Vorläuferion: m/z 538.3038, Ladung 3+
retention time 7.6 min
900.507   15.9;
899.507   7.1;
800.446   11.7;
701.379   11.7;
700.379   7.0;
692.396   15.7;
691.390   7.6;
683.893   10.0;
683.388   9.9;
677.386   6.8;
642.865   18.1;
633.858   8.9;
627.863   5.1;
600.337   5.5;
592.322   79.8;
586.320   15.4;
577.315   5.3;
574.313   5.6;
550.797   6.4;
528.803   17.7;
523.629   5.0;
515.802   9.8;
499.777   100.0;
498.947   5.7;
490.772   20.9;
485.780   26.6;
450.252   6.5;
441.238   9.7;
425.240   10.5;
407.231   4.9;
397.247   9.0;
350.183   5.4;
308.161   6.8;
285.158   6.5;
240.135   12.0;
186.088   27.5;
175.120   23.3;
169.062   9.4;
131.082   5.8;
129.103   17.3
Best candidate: RGISVKYLEQLIR, carrying a calcium ion in place of two protons (+37.947 Da) at an undetermined site
Match confidence: 0.40
Other possibilities: TQVIDTEVSPGVIVR 0.10
Measured neutral mass: 1611.890 Da
Annotation under the best match: 175.120 (y1); 550.797 (y8^2+); 600.337 (y9^2+); 691.390 (y11-H2O^2+); 700.379 (y11^2+)

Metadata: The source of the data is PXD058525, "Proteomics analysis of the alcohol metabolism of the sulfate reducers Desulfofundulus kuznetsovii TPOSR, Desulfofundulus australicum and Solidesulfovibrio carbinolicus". Sample conditions: material: cells; genotype: wild type; treatment: electron donor: ethanol; dose: 20 mM; medium: sulfate basal medium with cobalt and vitamin B12; time: mid-exponential phase. The peptides result from digestion with trypsin. Instrument: Orbitrap Exploris 480; fragmentation: HCD.